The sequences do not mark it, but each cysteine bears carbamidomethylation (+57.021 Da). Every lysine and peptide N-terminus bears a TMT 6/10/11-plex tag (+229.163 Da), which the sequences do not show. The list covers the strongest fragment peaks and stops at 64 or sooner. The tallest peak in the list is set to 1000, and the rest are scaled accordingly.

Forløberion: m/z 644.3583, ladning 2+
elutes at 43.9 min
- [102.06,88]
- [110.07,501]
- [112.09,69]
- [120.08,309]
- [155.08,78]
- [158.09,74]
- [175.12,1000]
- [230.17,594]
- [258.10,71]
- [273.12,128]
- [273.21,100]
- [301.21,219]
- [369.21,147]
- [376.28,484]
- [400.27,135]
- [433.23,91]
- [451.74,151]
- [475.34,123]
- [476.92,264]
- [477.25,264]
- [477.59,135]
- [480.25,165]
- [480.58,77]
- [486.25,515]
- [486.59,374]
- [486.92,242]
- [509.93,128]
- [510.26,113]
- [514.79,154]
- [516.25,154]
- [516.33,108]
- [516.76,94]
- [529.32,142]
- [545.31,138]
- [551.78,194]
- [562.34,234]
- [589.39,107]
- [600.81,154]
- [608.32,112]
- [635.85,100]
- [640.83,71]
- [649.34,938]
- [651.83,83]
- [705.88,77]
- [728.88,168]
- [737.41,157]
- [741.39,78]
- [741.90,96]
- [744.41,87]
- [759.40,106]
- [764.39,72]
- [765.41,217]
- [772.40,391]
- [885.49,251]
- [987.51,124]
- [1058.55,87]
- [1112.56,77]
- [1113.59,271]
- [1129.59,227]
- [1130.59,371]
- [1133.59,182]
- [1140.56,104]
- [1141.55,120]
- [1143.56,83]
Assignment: AVENELLDR
Chance of being right: 99%
Error: -1.0 ppm; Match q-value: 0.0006; Order not shown by the fragments: N4-E5, L7-D8
Fragment annotation: y_1 (175.12); tag ion (230.17); b_5 (772.40); b_8 (1113.59); b_6 (885.49); b_1 (301.21); b_3 (529.32); b_2 (400.27); y_2-NH3 (273.12); y_8 (987.51); y_6 (759.40); prec-NH3^2 (635.85); a_1 (273.21); E immonium (102.06); a_5 (744.41); y_6-H2O (741.39); y_1-NH3 (158.09); R-NH3 immonium (112.09)

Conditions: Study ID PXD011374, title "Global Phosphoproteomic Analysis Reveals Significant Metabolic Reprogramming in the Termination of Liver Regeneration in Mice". Species sampled: Mus musculus. Conditions of this sample: material: liver; extract: phosphopeptides (IMAC enrichment). Cleavage enzyme: trypsin. Spectra were recorded on Q Exactive Plus using HCD fragmentation.